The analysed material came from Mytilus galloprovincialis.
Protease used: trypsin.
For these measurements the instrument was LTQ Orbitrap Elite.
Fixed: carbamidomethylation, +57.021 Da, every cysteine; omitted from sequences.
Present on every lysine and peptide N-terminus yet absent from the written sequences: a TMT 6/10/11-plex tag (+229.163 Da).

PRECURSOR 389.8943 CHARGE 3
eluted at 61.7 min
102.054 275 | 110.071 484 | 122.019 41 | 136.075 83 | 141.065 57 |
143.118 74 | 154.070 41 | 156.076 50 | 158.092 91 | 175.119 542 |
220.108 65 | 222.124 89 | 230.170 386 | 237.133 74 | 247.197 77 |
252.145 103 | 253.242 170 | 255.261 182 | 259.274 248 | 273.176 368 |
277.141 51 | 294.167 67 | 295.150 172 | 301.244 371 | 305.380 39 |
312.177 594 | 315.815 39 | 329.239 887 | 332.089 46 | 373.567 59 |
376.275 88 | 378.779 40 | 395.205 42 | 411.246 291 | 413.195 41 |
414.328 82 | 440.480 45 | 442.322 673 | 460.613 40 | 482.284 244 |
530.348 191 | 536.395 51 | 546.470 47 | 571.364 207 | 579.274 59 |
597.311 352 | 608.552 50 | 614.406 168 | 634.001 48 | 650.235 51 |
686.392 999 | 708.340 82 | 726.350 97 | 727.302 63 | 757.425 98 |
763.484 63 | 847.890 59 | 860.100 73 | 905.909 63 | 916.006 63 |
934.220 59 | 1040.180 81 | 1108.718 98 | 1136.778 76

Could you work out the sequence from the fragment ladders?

Given a precursor m/z of 389.8943 and a charge of 3+, the neutral mass equals 1166.661 Da.

y series, read from the C-terminus, beginning at water plus a proton (19.018):
y1 175.119: +156.101 = R
y2 312.177: +137.058 = H
y3 411.246: +99.069 = V
y4 482.284: +71.038 = A
y5 597.311: +115.027 = D
y6 726.350: +129.039 = E
How far from the last y ion to MH+? 441.32 = a mass that would fit L/I + V, after taking off the terminal +229.16

b series, N-terminal residue first, counted from a proton (1.007):
b1 329.239: +328.232 = V with the terminal +229.16
b2 442.322: +113.083 = L/I
b3 571.364: +129.042 = E
b4 686.392: +115.028 = D
b5 757.425: +71.033 = A
The whole peptide (MH+ - H2O) lies 392.23 above the last b ion, matching an unresolved gap

The peptide that matches is VIEDAVHR, with a calculated mass of 1166.661 Da. The masses do not tell L from I, so that choice is not read from the ladders.

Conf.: very high
Fragment matches: 175.119 [y1] | 312.177 [y2] | 411.246 [y3] | 482.284 [y4] | 597.311 [y5] | 726.350 [y6] | 329.239 [b1] | 442.322 [b2] | 571.364 [b3] | 686.392 [b4] | 757.425 [b5] | 158.092 [y1-NH3] | 294.167 [y2-H2O] | 295.150 [y2-NH3] | 708.340 [y6-H2O] | 301.244 [a1] | 414.328 [a2] | 237.133 [VH internal] | 102.054 [imm. E] | 110.071 [imm. H] | 230.170 [whole tag]